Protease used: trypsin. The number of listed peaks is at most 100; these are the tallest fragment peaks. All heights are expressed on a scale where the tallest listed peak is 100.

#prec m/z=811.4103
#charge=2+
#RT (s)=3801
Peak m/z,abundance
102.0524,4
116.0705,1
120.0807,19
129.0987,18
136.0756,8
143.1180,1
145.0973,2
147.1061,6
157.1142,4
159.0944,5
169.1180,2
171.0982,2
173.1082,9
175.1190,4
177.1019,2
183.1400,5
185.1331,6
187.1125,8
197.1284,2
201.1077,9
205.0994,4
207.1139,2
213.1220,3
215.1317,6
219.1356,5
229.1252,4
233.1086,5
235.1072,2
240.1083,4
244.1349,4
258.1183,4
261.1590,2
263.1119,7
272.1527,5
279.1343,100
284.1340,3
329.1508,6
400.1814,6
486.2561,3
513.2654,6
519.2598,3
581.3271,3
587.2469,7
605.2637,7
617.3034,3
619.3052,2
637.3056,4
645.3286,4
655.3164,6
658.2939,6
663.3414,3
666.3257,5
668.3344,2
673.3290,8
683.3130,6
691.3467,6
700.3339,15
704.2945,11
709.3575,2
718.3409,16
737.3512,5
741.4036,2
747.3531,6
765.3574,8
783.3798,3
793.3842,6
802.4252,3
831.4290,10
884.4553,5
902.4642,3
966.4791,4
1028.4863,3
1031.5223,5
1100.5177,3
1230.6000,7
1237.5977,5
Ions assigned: 136.0756 is immonium Y | 205.0994 is a_2 | 279.1343 is y_2 | 400.1814 is int(AEQA) | 587.2469 is b_6-H2O | 605.2637 is b_6 | 700.3339 is b_7-H2O | 718.3409 is b_7 | 831.4290 is b_8 | 884.4553 is b_9-H2O | 902.4642 is b_9 | 1031.5223 is b_10 | 1230.6000 is b_12
Peptide candidates:
* TMAETALIAEQAIPY (99%)
PTMs: none
Molecular formula: C72H116N16O24S
Monoisotopic mass: 1620.8069 Da
Error: -0.5 ppm
Explained intensity: 39%
Cleavages seen: 7 of 14
Specificity: one end was not made by the enzyme